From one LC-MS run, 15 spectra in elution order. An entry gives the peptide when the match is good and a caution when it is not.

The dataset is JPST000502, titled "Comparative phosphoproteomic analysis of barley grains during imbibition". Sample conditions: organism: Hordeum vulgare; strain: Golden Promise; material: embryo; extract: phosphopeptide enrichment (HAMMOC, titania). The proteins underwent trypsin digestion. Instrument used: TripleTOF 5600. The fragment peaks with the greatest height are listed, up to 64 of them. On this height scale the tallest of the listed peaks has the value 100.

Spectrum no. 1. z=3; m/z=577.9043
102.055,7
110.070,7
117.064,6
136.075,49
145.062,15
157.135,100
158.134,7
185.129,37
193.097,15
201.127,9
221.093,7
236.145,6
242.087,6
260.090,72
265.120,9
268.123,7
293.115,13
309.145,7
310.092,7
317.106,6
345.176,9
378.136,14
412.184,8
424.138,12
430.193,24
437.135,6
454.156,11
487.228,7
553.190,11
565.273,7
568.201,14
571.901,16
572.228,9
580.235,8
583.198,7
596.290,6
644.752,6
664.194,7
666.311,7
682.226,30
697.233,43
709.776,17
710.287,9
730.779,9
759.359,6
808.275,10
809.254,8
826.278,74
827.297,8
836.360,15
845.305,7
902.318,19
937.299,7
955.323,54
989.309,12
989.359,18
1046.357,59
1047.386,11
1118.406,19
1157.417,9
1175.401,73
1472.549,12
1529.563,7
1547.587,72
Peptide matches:
1. ALSGDLGYEENC[Glutathione]R (prob. 0.90)
Bond coverage: 9 of 12
Neutral mass: 1730.691 Da
Peak labels: 102.055: immonium E, 136.075: immonium Y, 145.062: internal-SG, 157.135: a2+, 185.129: b2+, 193.097: internal-GY-CO, 221.093: internal-GY, 260.090: internal-SGD, 265.120: internal-YE-CO, 293.115: internal-YE, 571.901: precursor-H2O+++, 572.228: precursor-NH3+++, 583.198: y2+, 644.752: y8++, 697.233: y3+, 730.779: y10++, 759.359: b8-H2O+, 808.275: y4-H2O+, 809.254: y4-NH3+, 826.278: y4+, 937.299: y5-H2O+, 955.323: y5+, 1118.406: y6+, 1157.417: y7-H2O+, 1175.401: y7+, 1529.563: y11-H2O+, 1547.587: y11+

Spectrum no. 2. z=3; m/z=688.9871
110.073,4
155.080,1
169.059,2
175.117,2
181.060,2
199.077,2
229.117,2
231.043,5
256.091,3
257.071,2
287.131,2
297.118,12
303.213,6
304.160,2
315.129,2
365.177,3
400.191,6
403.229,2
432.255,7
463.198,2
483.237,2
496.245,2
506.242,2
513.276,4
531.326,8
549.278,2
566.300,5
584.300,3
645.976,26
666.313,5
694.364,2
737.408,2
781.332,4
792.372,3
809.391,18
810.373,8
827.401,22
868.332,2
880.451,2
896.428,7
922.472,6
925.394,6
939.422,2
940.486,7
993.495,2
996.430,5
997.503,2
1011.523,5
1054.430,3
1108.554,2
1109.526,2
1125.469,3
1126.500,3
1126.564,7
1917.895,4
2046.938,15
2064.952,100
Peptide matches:
1. EGQLRQDLADC[Glutathione]VERK (prob. 0.90)
Bond coverage: 8 of 14
Neutral mass: 2063.939 Da
Peak labels: 169.059: b2-H2O+, 297.118: b3-H2O+, 303.213: y2+, 315.129: b3+, 400.191: internal-RQD, 432.255: y3+, 513.276: internal-LRQD, 531.326: y4+, 566.300: b5-H2O+, 645.976: y14+++, 694.364: b6-H2O+, 809.391: b7-H2O+, 810.373: b7-NH3+, 827.401: b7+, 922.472: b8-H2O+, 940.486: b8+, 1011.523: b9+, 1054.430: y6+, 1109.526: b10-NH3+, 1125.469: y7+, 1917.895: y14-H2O+, 2064.952: precursor+

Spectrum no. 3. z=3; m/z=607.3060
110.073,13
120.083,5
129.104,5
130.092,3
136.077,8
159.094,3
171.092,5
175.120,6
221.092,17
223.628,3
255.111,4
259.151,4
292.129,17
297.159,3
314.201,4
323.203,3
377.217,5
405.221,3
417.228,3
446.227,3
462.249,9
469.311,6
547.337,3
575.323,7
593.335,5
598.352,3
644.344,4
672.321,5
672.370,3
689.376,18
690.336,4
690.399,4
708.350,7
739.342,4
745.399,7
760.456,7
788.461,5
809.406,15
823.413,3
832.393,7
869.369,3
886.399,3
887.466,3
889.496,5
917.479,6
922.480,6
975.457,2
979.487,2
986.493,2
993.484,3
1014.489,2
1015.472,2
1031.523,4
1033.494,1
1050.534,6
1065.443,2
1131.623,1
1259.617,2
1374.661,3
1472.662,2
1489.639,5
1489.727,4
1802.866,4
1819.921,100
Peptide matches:
1. RFASINVENVEDN[Deamidated]RR (prob. 0.98)
Bond coverage: 9 of 14
Neutral mass: 1818.896 Da
Peak labels: 120.083: immonium F, 175.120: y1+, 223.628: y3++, 462.249: b4+, 547.337: a5+, 575.323: b5+, 689.376: b6+, 823.413: b14++, 832.393: y14++, 886.399: y7-NH3+, 917.479: b8+, 1014.489: b9-NH3+, 1031.523: b9+, 1259.617: b11+, 1374.661: b12+, 1472.662: b13-NH3+

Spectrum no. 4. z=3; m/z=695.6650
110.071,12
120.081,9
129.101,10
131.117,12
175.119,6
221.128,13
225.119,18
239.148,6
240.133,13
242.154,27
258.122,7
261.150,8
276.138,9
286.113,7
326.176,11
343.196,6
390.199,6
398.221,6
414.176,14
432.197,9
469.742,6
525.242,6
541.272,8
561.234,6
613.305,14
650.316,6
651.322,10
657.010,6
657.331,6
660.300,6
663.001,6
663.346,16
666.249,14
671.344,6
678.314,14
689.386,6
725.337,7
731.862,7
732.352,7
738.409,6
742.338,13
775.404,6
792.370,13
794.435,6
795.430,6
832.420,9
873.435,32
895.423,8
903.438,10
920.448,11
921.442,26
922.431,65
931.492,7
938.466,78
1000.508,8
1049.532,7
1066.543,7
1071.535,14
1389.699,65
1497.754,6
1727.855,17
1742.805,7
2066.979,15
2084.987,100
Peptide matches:
1. LQTFSS[Phospho]FQKPVETNHNK (prob. 0.55)
2. LQTFS[Phospho]SFQKPVETNHNK (prob. 0.45)
Neutral mass: 2083.973 Da
Peak labels, assuming the first: 110.071: immonium H, 120.081: immonium F, 129.101: y1-H2O+, 225.119: b2-NH3+, 242.154: b2+, 326.176: b3-NH3+, 343.196: b3+, 398.221: y3+, 469.742: y8++, 613.305: y5+, 663.001: precursor-H3PO4+++, 671.344: y11++, 742.338: y6+, 873.435: y15-H3PO4++, 920.448: y8-H2O+, 921.442: b8-H3PO4+, 922.431: y15++, 938.466: y8+, 1049.532: b9-H3PO4+, 1066.543: y9+, 1497.754: y13-H3PO4+, 1742.805: y14+, 2084.987: precursor+

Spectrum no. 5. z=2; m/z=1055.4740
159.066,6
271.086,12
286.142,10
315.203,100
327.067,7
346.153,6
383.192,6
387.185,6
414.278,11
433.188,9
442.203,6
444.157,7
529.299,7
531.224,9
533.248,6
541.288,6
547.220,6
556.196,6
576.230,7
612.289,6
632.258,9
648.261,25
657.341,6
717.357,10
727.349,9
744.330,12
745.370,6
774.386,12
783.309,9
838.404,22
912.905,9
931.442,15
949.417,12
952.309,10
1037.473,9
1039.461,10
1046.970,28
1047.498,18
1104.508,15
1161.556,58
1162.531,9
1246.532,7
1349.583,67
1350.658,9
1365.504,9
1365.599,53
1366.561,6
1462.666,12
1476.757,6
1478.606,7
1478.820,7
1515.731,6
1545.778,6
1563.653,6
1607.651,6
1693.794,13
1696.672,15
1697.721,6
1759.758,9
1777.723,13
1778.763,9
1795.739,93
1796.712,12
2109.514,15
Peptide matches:
1. DAVM[Oxidation]NTIGMGGGTN[Deamidated]GSTDVPAK (prob. 0.90)
2. DAVMNTIGM[Oxidation]GGGTN[Deamidated]GSTDVPAK (prob. 0.05)
Bond coverage: 11 of 21
Neutral mass: 2108.933 Da
Peak labels, assuming the first: 286.142: b3+, 315.203: y3+, 383.192: internal-DVPA, 414.278: y4+, 529.299: y5+, 547.220: b5+, 648.261: b6+, 744.330: b7-NH3+, 774.386: y8+, 912.905: y19++, 949.417: b9+, 1046.970: precursor-NH3++, 1047.498: y11+, 1104.508: y12+, 1161.556: y13+, 1349.583: y15+, 1462.666: y16+, 1563.653: b17-H2O+, 1696.672: b18+, 1777.723: b19-H2O+, 1795.739: b19+

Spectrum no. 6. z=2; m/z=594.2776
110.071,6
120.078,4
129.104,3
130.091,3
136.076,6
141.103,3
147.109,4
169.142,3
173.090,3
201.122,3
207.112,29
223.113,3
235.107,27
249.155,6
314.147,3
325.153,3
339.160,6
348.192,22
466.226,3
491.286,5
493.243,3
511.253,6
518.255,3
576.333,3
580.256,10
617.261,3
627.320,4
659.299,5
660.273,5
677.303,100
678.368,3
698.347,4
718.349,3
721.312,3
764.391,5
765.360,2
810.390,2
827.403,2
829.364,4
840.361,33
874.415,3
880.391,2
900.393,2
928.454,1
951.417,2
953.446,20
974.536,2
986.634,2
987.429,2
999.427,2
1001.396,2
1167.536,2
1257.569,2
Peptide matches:
1. SFLYPSC[Carbamidomethyl]TGR (prob. 0.80)
Neutral mass: 1186.541 Da
Peak labels: 120.078: immonium F, 136.076: immonium Y, 207.112: a2+, 235.107: b2+, 339.160: y6++, 348.192: b3+, 493.243: b4-H2O+, 511.253: b4+, 580.256: y5+, 659.299: y6-H2O+, 660.273: y6-NH3+, 677.303: y6+, 840.361: y7+, 953.446: y8+

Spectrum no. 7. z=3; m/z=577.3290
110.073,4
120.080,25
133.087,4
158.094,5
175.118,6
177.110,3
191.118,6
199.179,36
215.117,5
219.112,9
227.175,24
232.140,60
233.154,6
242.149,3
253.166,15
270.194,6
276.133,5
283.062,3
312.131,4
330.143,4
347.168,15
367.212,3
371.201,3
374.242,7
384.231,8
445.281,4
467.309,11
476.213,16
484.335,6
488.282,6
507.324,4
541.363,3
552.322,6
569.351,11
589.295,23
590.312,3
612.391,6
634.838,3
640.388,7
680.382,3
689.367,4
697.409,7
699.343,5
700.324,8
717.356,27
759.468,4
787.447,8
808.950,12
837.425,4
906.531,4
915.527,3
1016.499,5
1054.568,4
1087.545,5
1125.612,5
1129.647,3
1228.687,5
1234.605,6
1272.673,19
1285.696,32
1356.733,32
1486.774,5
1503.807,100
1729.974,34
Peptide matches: no confident match
Neutral mass: 1728.965 Da

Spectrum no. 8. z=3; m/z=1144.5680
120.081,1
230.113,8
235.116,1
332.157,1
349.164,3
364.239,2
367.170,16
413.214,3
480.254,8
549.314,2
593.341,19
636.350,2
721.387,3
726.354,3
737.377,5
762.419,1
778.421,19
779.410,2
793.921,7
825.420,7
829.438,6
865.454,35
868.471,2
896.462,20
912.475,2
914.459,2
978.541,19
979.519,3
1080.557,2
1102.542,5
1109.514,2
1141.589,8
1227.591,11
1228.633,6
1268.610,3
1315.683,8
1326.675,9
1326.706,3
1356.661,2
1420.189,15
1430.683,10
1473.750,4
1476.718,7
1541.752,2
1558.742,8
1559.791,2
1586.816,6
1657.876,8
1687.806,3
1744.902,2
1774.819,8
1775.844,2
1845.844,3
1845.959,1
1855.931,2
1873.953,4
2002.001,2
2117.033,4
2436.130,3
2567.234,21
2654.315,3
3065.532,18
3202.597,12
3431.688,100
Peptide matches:
1. RAGQPSEVAPSFVFLASEQDSSYISGQILHPN (prob. 0.99)
Bond coverage: 23 of 31
Neutral mass: 3430.682 Da
Peak labels: 120.081: immonium F, 230.113: y2+, 349.164: y3-H2O+, 367.170: y3+, 413.214: b8++, 480.254: y4+, 593.341: y5+, 721.387: y6+, 726.354: b7+, 737.377: b14++, 778.421: y7+, 793.921: b15++, 825.420: b8+, 829.438: b16++, 865.454: y8+, 896.462: b9+, 978.541: y9+, 1080.557: b11+, 1102.542: b21++, 1141.589: y10+, 1227.591: b12+, 1228.633: y11+, 1268.610: y23++, 1315.683: y12+, 1326.675: b13+, 1420.189: b27++, 1430.683: y13+, 1473.750: b14+, 1476.718: b28++, 1541.752: y14-NH3+, 1558.742: y14+, 1586.816: b15+, 1657.876: b16+, 1687.806: y15+, 1744.902: b17+, 1774.819: y16+, 1845.844: y17+, 1845.959: a18+, 1855.931: b18-H2O+, 1873.953: b18+, 2002.001: b19+, 2117.033: b20+, 2436.130: b23-H2O+, 2567.234: b24+, 2654.315: b25+, 3065.532: b29+, 3202.597: b30+, 3431.688: precursor+

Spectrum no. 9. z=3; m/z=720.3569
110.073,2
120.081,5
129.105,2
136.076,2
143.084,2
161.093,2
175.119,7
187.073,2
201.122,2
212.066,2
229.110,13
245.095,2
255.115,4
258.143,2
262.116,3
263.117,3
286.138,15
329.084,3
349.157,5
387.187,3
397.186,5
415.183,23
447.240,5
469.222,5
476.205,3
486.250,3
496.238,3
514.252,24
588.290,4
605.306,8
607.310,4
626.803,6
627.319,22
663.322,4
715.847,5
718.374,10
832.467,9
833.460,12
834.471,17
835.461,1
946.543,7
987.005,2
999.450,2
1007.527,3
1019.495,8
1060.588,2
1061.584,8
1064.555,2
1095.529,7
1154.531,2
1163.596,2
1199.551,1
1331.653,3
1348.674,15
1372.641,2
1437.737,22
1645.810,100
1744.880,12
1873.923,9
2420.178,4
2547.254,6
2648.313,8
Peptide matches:
1. ADVEVPAEPRPGQADYW[Trp->Kynurenin]VR (prob. 0.40)
Neutral mass: 2158.049 Da
Peak labels: 136.076: immonium Y, 175.119: y1+, 187.073: b2+, 258.143: a3+, 286.138: b3+, 387.187: a4+, 415.183: b4+, 447.240: y3-NH3+, 496.238: b5-H2O+, 514.252: b5+, 627.319: y4+, 987.005: y17++, 1064.555: b10+, 1095.529: y9+, 1331.653: y11-NH3+, 1348.674: y11+, 1645.810: y14+, 1744.880: y15+, 1873.923: y16+

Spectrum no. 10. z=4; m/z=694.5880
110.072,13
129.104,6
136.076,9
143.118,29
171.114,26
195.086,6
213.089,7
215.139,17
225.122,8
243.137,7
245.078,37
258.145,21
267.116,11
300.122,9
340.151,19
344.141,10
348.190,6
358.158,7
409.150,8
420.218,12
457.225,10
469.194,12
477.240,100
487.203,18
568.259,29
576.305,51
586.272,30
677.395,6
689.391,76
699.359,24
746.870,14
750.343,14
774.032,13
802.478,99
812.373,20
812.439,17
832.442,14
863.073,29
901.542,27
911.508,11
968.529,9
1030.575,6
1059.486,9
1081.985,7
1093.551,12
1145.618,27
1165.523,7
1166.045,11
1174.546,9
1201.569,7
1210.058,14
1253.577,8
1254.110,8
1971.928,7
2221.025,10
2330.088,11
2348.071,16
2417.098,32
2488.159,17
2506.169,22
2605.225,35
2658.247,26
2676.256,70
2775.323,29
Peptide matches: no reliable match
Neutral mass: 2774.323 Da

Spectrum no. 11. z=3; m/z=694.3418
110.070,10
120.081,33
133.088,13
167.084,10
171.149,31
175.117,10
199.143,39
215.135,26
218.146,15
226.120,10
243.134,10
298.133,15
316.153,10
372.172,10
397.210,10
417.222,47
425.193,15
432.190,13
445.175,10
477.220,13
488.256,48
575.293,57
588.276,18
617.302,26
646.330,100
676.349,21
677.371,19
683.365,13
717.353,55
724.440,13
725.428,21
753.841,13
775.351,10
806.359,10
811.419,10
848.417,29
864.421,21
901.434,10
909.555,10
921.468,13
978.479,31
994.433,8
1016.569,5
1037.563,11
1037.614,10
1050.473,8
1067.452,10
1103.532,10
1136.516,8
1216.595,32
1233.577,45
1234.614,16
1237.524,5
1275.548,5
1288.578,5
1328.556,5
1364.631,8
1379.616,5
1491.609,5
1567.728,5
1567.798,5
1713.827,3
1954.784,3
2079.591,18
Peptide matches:
1. VVVSESGW[Trp->Kynurenin]PSAGGFAASAGNAR (prob. 0.85)
Bond coverage: 12 of 21
Neutral mass: 2080.004 Da
Peak labels: 120.081: immonium F, 171.149: a2+, 175.117: y1+, 199.143: b2+, 316.153: internal-VSE, 417.222: y4+, 432.190: internal-SGW[Trp->Kynurenin]P, 488.256: y5+, 575.293: y6+, 617.302: y14++, 646.330: y7+, 717.353: y8+, 775.351: y17-H2O++, 848.417: b8+, 864.421: y9+, 921.468: y10+, 978.479: y11+, 1103.532: b11+, 1233.577: y14+, 1364.631: b14+, 1567.728: y17+

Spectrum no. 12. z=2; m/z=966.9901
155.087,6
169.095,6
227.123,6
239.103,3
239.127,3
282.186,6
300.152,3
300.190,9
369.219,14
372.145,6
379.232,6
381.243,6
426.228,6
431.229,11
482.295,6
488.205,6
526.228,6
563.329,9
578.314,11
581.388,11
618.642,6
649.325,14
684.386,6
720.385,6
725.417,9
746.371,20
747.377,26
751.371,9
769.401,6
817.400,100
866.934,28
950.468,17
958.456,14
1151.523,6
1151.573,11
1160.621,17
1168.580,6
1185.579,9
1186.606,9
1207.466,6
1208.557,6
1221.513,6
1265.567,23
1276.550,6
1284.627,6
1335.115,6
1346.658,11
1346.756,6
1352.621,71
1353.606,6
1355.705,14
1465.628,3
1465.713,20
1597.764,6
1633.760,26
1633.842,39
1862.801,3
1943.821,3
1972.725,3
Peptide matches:
1. SIVPAISGGSNETAAFANAR (prob. 0.85)
Bond coverage: 12 of 19
Neutral mass: 1931.966 Da
Peak labels: 169.095: internal-PA, 282.186: b3-H2O+, 300.190: b3+, 379.232: b4-H2O+, 431.229: y4+, 578.314: y5+, 720.385: y7+, 725.417: b8+, 817.400: y17++, 866.934: y18++, 950.468: y9+, 1151.523: y11+, 1208.557: y12+, 1265.567: y13+, 1284.627: b14+, 1352.621: y14+, 1355.705: b15+, 1465.713: y15+, 1633.760: y17+

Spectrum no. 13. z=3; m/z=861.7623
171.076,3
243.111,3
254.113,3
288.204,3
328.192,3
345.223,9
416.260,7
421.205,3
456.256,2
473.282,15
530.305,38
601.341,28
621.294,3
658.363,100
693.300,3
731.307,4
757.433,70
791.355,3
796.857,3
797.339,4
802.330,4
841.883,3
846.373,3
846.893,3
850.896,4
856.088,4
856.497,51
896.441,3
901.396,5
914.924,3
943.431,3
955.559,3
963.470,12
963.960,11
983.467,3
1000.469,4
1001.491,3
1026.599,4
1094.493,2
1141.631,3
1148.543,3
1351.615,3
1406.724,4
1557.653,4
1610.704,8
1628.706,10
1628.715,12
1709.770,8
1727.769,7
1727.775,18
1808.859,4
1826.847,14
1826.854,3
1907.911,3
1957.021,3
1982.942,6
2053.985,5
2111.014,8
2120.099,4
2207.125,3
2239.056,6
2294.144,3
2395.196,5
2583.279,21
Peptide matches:
1. STTSSYTVVDHTYDAVVVGAGGAGLR (prob. 0.99)
Bond coverage: 17 of 25
Neutral mass: 2582.265 Da
Peak labels: 171.076: b2-H2O+, 243.111: internal-GAGG, 288.204: y2+, 328.192: y3-NH3+, 345.223: y3+, 416.260: y4+, 456.256: y5-NH3+, 473.282: y5+, 530.305: y6+, 601.341: y7+, 658.363: y8+, 757.433: y9+, 856.088: precursor-NH3+++, 856.497: y10+, 955.559: y11+, 963.470: b18++, 1026.599: y12+, 1141.631: y13+, 1148.543: b24++, 1557.653: b14+, 1610.704: b15-H2O+, 1628.706: b15+, 1709.770: b16-H2O+, 1727.775: b16+, 1808.859: b17-H2O+, 1826.847: b17+, 1907.911: b18-H2O+, 1957.021: y20+, 1982.942: b19+, 2053.985: b20+, 2111.014: b21+, 2120.099: y21+, 2207.125: y22+, 2239.056: b23+, 2294.144: y23+, 2395.196: y24+, 2583.279: precursor+

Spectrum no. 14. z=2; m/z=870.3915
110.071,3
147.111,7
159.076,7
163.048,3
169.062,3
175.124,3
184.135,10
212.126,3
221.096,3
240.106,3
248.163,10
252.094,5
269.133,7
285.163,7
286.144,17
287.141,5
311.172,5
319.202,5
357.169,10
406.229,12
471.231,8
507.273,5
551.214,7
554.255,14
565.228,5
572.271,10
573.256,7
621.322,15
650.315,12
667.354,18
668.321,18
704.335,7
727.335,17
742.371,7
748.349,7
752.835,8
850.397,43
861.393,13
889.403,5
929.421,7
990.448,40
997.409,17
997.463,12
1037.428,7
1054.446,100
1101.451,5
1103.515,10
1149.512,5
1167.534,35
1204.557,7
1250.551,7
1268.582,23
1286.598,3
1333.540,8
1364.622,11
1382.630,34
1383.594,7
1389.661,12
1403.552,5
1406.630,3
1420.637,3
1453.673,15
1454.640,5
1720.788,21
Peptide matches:
1. DAVANTLGM[Oxidation]GGDNTSATK isolated at M+1 (prob. 0.90)
Bond coverage: 13 of 17
Neutral mass: 1738.768 Da (M+1 peak)
Peak labels: 147.111: y1+, 159.076: a2+, 169.062: b2-H2O+, 248.163: y2+, 286.144: b3+, 319.202: y3+, 406.229: y4+, 507.273: y5+, 554.255: b6-H2O+, 572.271: b6+, 621.322: y6+, 667.354: b7-H2O+, 668.321: b7-NH3+, 727.335: y15++, 742.371: b8+, 850.397: y9+, 861.393: precursor-NH3++, 889.403: b9+, 929.421: b10-NH3+, 990.448: y11-CH4SO+, 997.409: y10+, 1037.428: y11-NH3+, 1054.446: y11+, 1101.451: b12-NH3+, 1149.512: y12-H2O+, 1167.534: y12+, 1250.551: y13-H2O+, 1268.582: y13+, 1364.622: y14-H2O+, 1382.630: y14+, 1389.661: y15-CH4SO+, 1403.552: b15-NH3+, 1453.673: y15+

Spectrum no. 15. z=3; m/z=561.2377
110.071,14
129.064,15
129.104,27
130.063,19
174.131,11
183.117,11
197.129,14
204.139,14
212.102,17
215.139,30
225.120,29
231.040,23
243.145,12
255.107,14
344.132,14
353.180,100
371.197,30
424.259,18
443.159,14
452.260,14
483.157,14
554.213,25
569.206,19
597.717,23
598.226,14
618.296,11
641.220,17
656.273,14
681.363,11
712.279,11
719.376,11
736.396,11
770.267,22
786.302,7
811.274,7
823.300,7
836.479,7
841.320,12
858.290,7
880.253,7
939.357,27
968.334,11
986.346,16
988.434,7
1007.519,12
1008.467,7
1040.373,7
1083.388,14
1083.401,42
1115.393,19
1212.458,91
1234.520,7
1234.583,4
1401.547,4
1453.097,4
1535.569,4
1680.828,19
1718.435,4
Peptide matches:
1. ELQVPGGC[Carbamidomethyl]ASAC[Glutathione]GK (prob. 0.85)
Bond coverage: 7 of 13
Neutral mass: 1680.691 Da
Peak labels: 129.104: y1-H2O+, 212.102: internal-PGG, 215.139: a2+, 225.120: b2-H2O+, 353.180: b3-H2O+, 371.197: b3+, 597.717: y10-H2O++, 681.363: b7+, 770.267: y5+, 823.300: y6-H2O+, 841.320: y6+, 1040.373: y8-H2O+, 1115.393: y9+, 1212.458: y10+, 1535.569: b13+